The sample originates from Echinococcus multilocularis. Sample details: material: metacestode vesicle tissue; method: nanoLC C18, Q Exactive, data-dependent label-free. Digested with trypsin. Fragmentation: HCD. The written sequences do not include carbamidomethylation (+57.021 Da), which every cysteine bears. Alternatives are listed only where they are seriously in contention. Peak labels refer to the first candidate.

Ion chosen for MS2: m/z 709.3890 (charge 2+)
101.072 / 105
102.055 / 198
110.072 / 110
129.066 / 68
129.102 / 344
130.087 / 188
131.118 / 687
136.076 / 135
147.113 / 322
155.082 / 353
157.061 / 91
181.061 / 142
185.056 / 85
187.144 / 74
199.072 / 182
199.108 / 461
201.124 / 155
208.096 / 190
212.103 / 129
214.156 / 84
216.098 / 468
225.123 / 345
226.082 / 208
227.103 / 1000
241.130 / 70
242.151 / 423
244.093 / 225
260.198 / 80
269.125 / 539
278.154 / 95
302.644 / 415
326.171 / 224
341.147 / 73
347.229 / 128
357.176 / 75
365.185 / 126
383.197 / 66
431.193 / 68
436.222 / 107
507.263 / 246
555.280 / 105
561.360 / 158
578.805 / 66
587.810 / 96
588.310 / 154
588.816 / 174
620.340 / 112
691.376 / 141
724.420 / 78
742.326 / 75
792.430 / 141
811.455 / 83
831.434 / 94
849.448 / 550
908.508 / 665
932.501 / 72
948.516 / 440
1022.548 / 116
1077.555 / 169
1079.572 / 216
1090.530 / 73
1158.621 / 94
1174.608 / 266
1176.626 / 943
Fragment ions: 147.113 y1 +K | 260.198 y2 +L | 347.229 y3 +S | 561.360 y5 +TL | 724.420 y6 +Y | 811.455 y7 +S | 908.508 y8 +P | 1022.548 y9 +N | 1079.572 y10 +G | 1176.626 y11 +P | 588.816 y11++ | 242.151 b2 +IQ | 129.102 y1-H2O | 130.087 y1-NH3 | 1158.621 y11-H2O | 225.123 b2-NH3 | 214.156 a2 | 269.125 internal PGN | 101.072 imm(Q) | 136.076 imm(Y)
Matches:
* IQPGNPSYTLSLK	0.99
Monoisotopic mass: 1416.7613 Da | Precursor mass error: +1.5 ppm | Intensity explained: 37% | Bond coverage: 10 of 12 | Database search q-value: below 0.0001 | Protein: AP complex subunit beta (EmuJ_000240100, A0A087W1W6) | Observed mass: 1416.763 Da
Another precursor seems to contribute: NEPEVGTAIAASMK/2 at m/z 709.35, with 244.093 b2 | 278.154 y2 | 341.147 b3 | 365.185 y3 | 436.222 y4 | 507.263 y5 | 620.340 y6 | 691.376 y7 | 792.430 y8 | 849.448 y9 | 948.516 y10 | 1077.555 y11 | 1174.608 y12